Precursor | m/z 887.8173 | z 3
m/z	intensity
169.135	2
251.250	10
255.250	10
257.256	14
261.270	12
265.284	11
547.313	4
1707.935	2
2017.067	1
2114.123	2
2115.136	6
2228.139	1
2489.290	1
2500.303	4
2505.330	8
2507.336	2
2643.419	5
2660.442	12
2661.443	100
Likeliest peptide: [TMTpro]-NQPPVDEGATGASQGLLDRK[TMTpro]
P(correct): 60%
Neutral mass: 2660.430 Da
Ions assigned: 547.31: b2; 2115.14: y18; 2661.44: p

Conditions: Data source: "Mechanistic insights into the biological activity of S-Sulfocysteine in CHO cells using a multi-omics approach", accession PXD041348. Sample from Cricetulus griseus. Sample details: run type: fraction series; strain: CHO-K1 GS; material: cells; extract: tryptic peptides, high pH reversed-phase fraction; fraction: fraction 2. Proteolytic enzyme: trypsin. Note that the instrument was timsTOF Pro.